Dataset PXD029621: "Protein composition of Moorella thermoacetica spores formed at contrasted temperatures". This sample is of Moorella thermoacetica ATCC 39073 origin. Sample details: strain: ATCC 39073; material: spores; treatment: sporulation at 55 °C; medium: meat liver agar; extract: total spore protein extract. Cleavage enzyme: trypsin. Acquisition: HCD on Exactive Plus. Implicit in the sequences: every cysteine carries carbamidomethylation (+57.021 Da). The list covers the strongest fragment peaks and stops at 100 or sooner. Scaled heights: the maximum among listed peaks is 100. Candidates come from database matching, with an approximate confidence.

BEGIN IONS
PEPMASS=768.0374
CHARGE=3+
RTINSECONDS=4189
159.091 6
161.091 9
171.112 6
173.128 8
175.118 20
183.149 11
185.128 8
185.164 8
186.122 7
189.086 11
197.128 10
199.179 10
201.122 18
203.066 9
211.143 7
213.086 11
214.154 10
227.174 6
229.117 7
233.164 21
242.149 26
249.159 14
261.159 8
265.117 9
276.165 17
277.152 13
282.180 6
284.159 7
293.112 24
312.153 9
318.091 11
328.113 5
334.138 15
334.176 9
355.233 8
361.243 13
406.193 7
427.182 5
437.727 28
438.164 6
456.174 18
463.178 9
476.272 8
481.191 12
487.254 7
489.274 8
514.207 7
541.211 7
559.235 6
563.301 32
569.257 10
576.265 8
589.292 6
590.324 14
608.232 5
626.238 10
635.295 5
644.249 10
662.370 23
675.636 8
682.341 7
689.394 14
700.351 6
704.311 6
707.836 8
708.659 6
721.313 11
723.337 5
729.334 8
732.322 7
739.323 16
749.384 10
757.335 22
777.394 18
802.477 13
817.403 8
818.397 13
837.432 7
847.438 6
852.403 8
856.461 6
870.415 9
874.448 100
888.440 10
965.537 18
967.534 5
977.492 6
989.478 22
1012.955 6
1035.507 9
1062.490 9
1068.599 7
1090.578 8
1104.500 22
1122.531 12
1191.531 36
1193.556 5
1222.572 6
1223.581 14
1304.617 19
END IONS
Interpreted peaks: 161.091 a2; 189.086 b2; 312.153 int PDV; 318.091 int SDD; 328.113 int DDP; 334.138 b3-H2O; 355.233 int LIQ; 361.243 y3; 406.193 int EYL; 427.182 int DPDV; 437.727 y8 2+; 438.164 int YEY-H2O; 456.174 int YEY; 463.178 b4-H2O; 476.272 y4; 481.191 b4; 563.301 y5; 569.257 int YEYL; 626.238 b5-H2O; 644.249 b5; 662.370 y6; 707.836 y13-H2O 2+; 739.323 b6-H2O; 757.335 b6; 777.394 y7; 852.403 b7-H2O; 870.415 b7; 874.448 y8; 989.478 y9; 1104.500 y10; 1191.531 y11; 1304.617 y12
Rank 1: STYEYLIQLSDDPDVSDTLK
Match probability: 99%
Molecular formula: C101H156N22O39 | Monoisotopic mass: 2301.0900 Da | Precursor mass error: +0.2 ppm | Bond coverage: 15 of 19 | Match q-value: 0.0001 | Measured neutral mass: 2301.090 Da
Further peaks fit a co-eluting peptide: LSLTSFAIDVEADR (2+, m/z 768.90): 175.118 y1; 201.122 b2; 589.292 y5; 817.403 y7; 888.440 y8; 1035.507 y9; 1122.531 y10; 1223.581 y11